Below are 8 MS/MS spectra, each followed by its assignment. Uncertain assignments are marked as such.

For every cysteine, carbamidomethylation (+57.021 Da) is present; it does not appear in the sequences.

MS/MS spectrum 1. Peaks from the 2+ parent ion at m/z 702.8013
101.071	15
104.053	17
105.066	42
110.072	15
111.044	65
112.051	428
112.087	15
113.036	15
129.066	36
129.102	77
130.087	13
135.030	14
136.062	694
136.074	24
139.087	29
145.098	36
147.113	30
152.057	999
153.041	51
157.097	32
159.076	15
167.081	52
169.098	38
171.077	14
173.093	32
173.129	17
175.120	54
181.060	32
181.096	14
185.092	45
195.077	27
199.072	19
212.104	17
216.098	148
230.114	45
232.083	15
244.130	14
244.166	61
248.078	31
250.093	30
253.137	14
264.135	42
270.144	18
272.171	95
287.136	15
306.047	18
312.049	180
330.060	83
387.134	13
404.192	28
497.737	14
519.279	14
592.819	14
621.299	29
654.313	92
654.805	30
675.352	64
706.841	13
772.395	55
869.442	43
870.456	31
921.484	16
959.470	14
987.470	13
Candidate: TNMS(ph)TNGVTSSPK with an M+1 precursor (50%) / TNMST(ph)NGVTSSPK with an M+1 precursor (20%)
Annotated peaks for the leading candidate:
104.05 imm. M
129.10 y1-H2O+
130.09 y1-NH3+
147.11 y1+
199.07 b2-NH3+
216.10 b2+
244.17 y2+
519.28 y5+
772.40 y8-NH3+
959.47 y10-H3PO4+

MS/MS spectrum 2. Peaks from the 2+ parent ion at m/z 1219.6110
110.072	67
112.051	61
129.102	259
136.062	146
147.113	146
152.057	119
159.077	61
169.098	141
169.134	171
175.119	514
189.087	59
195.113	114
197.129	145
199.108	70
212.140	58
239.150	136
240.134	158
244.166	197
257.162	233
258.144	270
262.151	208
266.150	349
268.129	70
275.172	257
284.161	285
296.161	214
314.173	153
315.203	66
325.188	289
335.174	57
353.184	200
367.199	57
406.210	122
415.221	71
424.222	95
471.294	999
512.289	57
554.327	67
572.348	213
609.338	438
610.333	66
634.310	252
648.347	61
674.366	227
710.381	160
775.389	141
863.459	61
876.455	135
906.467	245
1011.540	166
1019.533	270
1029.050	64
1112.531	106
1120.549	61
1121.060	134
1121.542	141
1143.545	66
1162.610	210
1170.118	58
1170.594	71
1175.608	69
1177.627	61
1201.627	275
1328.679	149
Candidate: TSLPPASAGKTPS(ph)PTTYQTPVQK with an M+1 precursor (85%)
Modified residues: phosphorylation on S13
Annotated peaks:
129.10 y1-H2O+
147.11 y1+
189.09 b2+
257.16 y2-H2O+
258.14 y2-NH3+
266.15 int(PPA)
275.17 y2+
284.16 b3-H2O+
325.19 int(PVQ)
353.18 int(PPAS)
424.22 int(PPASA)
471.29 y4+
554.33 y5-H2O+
572.35 y5+
863.46 y7+
1011.54 b11+
1019.53 y20-H3PO4++
1162.61 y10+
1170.12 parent-H3PO4++
1177.63 b13-H3PO4+
1328.68 y12-H3PO4+

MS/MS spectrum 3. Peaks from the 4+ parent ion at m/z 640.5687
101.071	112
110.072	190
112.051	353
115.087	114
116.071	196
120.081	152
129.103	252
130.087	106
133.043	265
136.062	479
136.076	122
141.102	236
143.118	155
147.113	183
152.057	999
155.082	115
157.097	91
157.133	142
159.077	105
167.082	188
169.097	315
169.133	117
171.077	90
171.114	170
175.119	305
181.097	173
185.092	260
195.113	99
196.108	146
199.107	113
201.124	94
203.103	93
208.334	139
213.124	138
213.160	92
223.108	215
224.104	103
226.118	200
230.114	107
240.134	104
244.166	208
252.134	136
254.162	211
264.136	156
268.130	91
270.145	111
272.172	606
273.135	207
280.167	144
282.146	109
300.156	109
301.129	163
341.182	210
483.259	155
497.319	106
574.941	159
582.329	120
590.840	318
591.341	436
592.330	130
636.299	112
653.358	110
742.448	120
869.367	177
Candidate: no peptide assigned

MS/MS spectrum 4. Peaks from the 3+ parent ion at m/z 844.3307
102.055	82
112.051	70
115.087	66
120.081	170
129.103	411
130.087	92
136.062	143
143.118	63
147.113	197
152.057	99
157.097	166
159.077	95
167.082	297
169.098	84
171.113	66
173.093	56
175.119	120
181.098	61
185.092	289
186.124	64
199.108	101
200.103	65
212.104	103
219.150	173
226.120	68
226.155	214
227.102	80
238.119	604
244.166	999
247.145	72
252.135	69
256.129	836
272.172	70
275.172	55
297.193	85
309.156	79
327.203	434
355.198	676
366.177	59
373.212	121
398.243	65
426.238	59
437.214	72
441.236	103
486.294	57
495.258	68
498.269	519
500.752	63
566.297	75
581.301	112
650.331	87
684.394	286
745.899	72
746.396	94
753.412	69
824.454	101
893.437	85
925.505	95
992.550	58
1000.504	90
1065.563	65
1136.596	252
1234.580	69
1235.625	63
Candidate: unidentified

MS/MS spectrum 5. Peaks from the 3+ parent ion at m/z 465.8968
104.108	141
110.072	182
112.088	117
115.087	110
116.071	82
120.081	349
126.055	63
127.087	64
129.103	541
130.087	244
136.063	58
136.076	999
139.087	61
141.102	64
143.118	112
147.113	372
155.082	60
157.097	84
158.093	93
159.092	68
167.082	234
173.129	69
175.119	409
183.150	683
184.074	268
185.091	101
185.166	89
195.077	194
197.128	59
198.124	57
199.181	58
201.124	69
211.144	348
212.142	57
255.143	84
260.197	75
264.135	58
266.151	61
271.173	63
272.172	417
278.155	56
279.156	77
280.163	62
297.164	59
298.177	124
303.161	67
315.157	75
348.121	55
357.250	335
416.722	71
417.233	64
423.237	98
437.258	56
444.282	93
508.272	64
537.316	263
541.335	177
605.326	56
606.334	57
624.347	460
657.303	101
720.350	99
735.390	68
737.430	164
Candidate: S(ph)M(ox)SKGPAVPSPLK with an M+1 precursor (55%) / SM(ox)S(ph)KGPAVPSPLK with an M+1 precursor (35%)
Annotated peaks for the leading candidate:
129.10 y1-H2O+
130.09 y1-NH3+
147.11 y1+
260.20 y2+
271.17 y5++
357.25 y3+
444.28 y4+
541.34 y5+
657.30 b7-H3PO4+

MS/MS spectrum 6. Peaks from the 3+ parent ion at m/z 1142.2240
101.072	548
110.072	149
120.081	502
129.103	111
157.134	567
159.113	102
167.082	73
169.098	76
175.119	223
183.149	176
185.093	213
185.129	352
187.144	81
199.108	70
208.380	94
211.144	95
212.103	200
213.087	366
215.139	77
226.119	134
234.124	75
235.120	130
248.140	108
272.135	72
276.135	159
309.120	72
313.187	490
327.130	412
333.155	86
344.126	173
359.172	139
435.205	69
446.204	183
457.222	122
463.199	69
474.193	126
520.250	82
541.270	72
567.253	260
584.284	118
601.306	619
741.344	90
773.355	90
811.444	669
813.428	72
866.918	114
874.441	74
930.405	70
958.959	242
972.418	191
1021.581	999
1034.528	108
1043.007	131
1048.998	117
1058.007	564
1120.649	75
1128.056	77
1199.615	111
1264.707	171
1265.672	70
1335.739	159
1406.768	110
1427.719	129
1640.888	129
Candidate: AIQFGFDES(ph)PAITHSTPHAAGSVPIPIPGSNAR with an M+2 precursor (30%) / AIQFGFDESPAITHST(ph)PHAAGSVPIPIPGSNAR with an M+2 precursor (30%) / AIQFGFDESPAIT(ph)HSTPHAAGSVPIPIPGSNAR with an M+2 precursor (15%) / AIQFGFDESPAITHS(ph)TPHAAGSVPIPIPGSNAR with an M+2 precursor (15%)
Annotated peaks for the leading candidate:
101.07 imm. Q
110.07 imm. H
120.08 imm. F
157.13 a2+
169.10 int(PA)
175.12 y1+
183.15 int(PI-CO)
185.13 b2+
187.14 int(IT-CO)
199.11 int(TP)
211.14 int(PI)
215.14 int(IT)
235.12 int(PH)
248.14 int(QF-CO)
276.14 int(QF)
313.19 b3+
333.16 int(QFG)
584.28 y6-NH3+
601.31 y6+
811.44 y8+
1021.58 y10+
1120.65 y11+
1264.71 y13+
1335.74 y14+
1406.77 y15+
1640.89 y17+

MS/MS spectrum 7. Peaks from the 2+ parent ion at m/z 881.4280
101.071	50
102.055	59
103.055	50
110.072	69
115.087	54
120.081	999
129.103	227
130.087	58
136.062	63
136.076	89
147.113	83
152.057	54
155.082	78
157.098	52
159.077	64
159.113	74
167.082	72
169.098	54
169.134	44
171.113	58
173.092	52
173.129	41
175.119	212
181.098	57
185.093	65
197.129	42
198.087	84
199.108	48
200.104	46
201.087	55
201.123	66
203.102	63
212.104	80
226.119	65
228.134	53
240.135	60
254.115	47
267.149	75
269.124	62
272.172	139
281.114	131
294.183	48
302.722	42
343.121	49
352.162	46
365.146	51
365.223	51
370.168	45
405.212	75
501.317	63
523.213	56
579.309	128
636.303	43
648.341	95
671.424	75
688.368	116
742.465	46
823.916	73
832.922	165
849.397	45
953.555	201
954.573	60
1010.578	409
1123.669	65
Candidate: SADS(ph)PTLGPNAGLGGLVR (95%)
Modified residues: phosphorylation on S4; Error: -2.5 ppm
Annotated peaks:
159.08 b2+
175.12 y1+
501.32 y5+
671.42 y7+
742.47 y8+
953.56 y10+
1010.58 y11+
1123.67 y12+

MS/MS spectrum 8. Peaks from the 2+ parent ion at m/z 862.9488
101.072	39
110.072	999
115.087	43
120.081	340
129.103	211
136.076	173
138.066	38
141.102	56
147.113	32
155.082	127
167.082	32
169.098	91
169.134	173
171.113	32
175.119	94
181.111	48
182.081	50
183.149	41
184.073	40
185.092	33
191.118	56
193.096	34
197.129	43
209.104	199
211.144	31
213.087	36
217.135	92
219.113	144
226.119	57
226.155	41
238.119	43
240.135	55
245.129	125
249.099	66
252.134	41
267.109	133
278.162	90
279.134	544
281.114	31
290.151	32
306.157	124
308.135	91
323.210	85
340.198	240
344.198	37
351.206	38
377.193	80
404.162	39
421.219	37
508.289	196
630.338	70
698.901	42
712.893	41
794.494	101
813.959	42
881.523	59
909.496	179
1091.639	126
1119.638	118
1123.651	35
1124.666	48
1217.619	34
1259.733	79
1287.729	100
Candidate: FAAPSRPLS(ph)PLPAHAL (85%)
Modified residues: phosphorylation on S9; Error: +1.1 ppm
Annotated peaks:
110.07 imm. H
120.08 imm. F
191.12 a2+
219.11 b2+
240.14 int(AAP)
290.15 b3+
306.16 int(PAH)
340.20 y3+
377.19 int(PAHA)
508.29 y5+
630.34 b6+
712.89 b14-H3PO4++
813.96 parent-H3PO4++
909.50 b9-H3PO4+
1119.64 b11-H3PO4+
1217.62 b11+
1287.73 b13-H3PO4+

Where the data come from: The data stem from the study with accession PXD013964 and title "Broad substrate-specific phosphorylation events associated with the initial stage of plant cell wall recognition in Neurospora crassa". Species of origin: Neurospora crassa. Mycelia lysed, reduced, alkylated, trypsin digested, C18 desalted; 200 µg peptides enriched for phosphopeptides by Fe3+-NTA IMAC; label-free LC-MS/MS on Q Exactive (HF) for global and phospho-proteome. Peptides were generated by digestion with trypsin.